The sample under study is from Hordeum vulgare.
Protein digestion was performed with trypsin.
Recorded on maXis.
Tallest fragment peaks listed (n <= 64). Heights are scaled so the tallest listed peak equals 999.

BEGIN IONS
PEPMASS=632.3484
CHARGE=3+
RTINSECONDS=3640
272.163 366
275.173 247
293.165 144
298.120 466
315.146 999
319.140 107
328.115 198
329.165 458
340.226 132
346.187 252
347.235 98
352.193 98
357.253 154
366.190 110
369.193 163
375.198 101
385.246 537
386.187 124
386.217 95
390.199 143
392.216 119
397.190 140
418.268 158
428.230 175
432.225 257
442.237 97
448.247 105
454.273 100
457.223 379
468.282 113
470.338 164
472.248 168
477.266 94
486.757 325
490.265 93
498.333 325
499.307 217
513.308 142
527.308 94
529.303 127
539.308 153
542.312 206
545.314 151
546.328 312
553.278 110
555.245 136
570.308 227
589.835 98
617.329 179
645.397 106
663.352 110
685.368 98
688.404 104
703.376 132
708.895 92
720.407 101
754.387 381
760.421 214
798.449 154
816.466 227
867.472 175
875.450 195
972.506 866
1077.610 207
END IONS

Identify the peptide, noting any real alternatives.
AAWQIFTPLLHNIDAGK
ID confidence: 99%
Also possible: none found

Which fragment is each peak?
b(3) (329.165), y(7) (754.387), b(4) (457.223), y(3) (275.173), b(5) (570.308), y(10) (1077.610), a(5) (542.312), y(6) (617.329), WQI internal (428.230), y(8) (867.472), y(10)^2 (539.308), y(4) (390.199), AWQ internal (386.187), b(5)-NH3 (553.278), y(11)^2 (589.835), QIFT internal (490.265)